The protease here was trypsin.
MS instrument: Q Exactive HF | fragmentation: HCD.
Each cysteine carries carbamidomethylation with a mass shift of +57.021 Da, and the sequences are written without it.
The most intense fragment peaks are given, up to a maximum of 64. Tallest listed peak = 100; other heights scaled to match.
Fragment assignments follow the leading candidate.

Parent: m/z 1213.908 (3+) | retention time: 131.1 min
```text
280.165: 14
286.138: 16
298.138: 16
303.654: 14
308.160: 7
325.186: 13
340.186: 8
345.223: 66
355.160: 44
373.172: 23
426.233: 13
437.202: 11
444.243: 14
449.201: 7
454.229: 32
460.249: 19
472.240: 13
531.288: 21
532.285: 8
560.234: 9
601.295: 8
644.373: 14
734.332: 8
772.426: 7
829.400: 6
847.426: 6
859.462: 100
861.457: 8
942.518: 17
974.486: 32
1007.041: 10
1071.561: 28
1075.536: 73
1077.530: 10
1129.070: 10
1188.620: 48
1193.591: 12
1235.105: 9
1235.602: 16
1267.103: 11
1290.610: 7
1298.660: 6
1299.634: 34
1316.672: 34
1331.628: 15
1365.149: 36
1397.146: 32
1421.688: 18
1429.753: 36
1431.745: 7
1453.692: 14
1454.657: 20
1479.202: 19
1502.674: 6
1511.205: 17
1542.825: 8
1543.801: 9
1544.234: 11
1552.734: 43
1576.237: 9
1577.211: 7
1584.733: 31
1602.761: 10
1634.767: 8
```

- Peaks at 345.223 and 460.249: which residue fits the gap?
  Gap of 115.026 observed, consistent with residue mass 115.027 for aspartate (D).

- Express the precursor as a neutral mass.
  3638.702 Da, found by subtracting 1.00728 from the m/z and multiplying the difference by 3.

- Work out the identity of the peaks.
  345.223: y3+ +VAR, 460.249: y4+ +D, 531.288: y5+ +A, 644.373: y6+ +I, 772.426: y7+ +Q, 859.462: y8+ +S, 974.486: y9+ +D, 1075.536: y10+ +T, 1188.620: y11+ +L, 1316.672: y12+ +Q, 1429.753: y13+ +L, 1542.825: y14+ +L, 942.518: y17++ +RNA, 1007.041: y18++ +E, 1071.561: y19++ +E, 1129.070: y20++ +D, 1193.591: y21++ +E, 1267.103: y22++ +M(+15.99), 1331.628: y23++ +E, 1397.146: y24++ +M, 1453.692: y25++ +I, 1511.205: y26++ +D, 1584.733: y27++ +F, 286.138: b3+ +GVE, 373.172: b4+ +S, 472.240: b5+ +V, 734.332: b7+ +FD, 847.426: b8+ +I, 1298.660: y12-H2O+, 1299.634: y12-NH3+, 1235.105: y22-CH4SO++, 1365.149: y24-CH4SO++, 1421.688: y25-CH4SO++, 1479.202: y26-CH4SO++, 1502.674: y26-NH3++, 1552.734: y27-CH4SO++, 1576.237: y27-NH3++, 355.160: b4-H2O+, 454.229: b5-H2O+, 601.295: b6-H2O+, 829.400: b8-H2O+, 444.243: a5+, 449.201: int(SVFD), 1235.602: y22-CH4SO++ M+1

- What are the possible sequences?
  GVESVFDIMEM(+15.99)EDEERNALLQLTDSQIADVAR (prob. 98%)

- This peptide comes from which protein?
  U5 small nuclear ribonucleoprotein 200 kDa helicase (SNRNP200, O75643, Homo sapiens), residues 1978 to 2009.

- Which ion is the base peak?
  Identity of m/z 859.462: y8+ - the last 8 residues (SQIADVAR), charge 1+.

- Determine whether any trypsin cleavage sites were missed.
  The enzyme failed to cut after R16, giving a count of 1.